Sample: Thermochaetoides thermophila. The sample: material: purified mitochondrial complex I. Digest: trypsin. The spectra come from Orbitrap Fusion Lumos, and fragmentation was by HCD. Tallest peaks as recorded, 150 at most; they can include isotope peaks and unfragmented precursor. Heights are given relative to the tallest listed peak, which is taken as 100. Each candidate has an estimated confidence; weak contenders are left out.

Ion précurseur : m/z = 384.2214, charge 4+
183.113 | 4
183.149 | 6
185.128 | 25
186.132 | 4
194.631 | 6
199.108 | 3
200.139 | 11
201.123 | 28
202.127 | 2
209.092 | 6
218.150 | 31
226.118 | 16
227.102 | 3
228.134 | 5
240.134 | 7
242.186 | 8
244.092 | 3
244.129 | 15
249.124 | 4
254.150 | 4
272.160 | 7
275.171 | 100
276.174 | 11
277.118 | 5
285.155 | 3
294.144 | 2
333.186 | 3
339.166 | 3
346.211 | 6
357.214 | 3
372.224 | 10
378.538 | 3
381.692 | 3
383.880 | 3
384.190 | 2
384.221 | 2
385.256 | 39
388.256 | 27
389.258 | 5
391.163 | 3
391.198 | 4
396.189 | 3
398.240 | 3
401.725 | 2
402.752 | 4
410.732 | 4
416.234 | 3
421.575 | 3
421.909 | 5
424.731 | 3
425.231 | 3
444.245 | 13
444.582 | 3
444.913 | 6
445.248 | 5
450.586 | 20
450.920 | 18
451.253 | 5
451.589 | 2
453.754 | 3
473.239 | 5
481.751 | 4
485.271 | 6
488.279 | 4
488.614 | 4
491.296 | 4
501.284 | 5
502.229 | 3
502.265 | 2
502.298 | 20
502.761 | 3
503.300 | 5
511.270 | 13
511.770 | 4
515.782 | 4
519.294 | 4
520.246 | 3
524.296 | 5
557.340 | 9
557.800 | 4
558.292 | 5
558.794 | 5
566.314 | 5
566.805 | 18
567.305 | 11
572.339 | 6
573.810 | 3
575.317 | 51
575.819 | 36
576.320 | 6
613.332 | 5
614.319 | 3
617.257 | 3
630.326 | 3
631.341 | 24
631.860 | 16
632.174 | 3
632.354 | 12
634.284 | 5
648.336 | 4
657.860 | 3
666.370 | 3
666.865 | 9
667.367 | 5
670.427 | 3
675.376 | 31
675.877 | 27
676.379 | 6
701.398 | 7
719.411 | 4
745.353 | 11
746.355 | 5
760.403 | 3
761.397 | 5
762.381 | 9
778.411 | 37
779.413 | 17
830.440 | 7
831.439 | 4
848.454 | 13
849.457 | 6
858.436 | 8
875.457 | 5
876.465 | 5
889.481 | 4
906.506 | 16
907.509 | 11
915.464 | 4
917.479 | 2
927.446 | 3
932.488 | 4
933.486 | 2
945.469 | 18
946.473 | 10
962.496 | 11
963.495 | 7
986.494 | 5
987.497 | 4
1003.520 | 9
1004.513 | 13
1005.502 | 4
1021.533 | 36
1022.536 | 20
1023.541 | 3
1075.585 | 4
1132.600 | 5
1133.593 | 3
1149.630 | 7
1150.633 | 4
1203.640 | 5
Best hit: AISLKDKFENLGAK
Reliability: 99%
Mods: none | Elemental formula: C69H116N18O21 | Bond coverage: 12 of 13 | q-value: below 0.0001 | Neutral mass: 1532.856 Da | Residues the ladder does not order: A13-K14
Peak labels:
218.150 y2 +AK
275.171 y3 +G
388.256 y4 +L
194.631 y4²⁺
502.298 y5 +N
631.341 y6 +E
778.411 y7 +F
906.506 y8 +K
453.754 y8²⁺
1021.533 y9 +D
511.270 y9²⁺
1149.630 y10 +K
575.317 y10²⁺
631.860 y11²⁺ +L
421.575 y11³⁺
675.376 y12²⁺ +S
450.586 y12³⁺
488.279 y13³⁺ +I
185.128 b2 +AI
272.160 b3 +S
573.810 b10²⁺
200.139 y2-H2O
201.123 y2-NH3
485.271 y5-NH3
613.332 y6-H2O
614.319 y6-NH3
760.403 y7-H2O
889.481 y8-NH3
1003.520 y9-H2O
1004.513 y9-NH3
502.265 y9-H2O²⁺
502.761 y9-NH3²⁺
1132.600 y10-NH3
566.314 y10-H2O²⁺
566.805 y10-NH3²⁺
666.370 y12-H2O²⁺
666.865 y12-NH3²⁺
254.150 b3-H2O
384.221 p⁴⁺
228.134 internal NL
242.186 internal LK
244.092 internal EN
244.129 internal KD
249.124 internal FE-CO
277.118 internal FE
285.155 internal NLG
357.214 internal LKD
372.224 internal KDK
391.163 internal FEN
391.198 internal DKF
444.245 internal SLKD
519.294 internal KDKF
186.132 b2 M+1
202.127 y2-NH3 M+1
276.174 y3 M+1
389.258 y4 M+1
421.909 y11³⁺ M+1
445.248 internal SLKD M+1
450.920 y12³⁺ M+1
451.253 y12³⁺ M+2
451.589 y12³⁺ M+3
488.614 y13³⁺ M+1
503.300 y5 M+1
511.770 y9²⁺ M+1
567.305 y10-NH3²⁺ M+1
575.819 y10²⁺ M+1
576.320 y10²⁺ M+2
667.367 y12-NH3²⁺ M+1
675.877 y12²⁺ M+1
676.379 y12²⁺ M+2
779.413 y7 M+1
907.509 y8 M+1
1022.536 y9 M+1
1023.541 y9 M+2
1150.633 y10 M+1